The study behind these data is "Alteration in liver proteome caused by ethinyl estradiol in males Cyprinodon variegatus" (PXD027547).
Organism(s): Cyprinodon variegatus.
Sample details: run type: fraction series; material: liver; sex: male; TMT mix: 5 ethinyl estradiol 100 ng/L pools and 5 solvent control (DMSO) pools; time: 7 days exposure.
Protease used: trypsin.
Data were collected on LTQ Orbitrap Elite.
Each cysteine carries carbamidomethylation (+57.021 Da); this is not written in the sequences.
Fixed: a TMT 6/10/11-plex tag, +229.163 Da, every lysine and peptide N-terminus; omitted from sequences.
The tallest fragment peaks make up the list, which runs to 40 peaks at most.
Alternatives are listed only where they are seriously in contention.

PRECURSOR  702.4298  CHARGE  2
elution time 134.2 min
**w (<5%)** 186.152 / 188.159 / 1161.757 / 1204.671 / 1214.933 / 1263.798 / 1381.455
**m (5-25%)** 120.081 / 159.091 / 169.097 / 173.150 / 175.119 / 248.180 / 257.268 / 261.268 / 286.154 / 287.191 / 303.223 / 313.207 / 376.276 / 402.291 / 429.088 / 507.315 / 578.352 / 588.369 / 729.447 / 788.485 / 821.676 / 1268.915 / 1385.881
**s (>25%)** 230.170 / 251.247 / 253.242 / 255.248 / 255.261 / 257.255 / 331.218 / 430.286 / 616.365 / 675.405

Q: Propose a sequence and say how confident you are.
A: TVWLPAMK
Certainty: confident, 99%

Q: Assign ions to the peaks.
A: 159.091 (imm W), 230.170 (whole tag), 303.223 (a1), 331.218 (b1), 376.276 (y1), 402.291 (a2), 430.286 (b2), 507.315 (y2), 578.352 (y3), 588.369 (a3), 616.365 (b3), 675.405 (y4), 729.447 (b4), 788.485 (y5)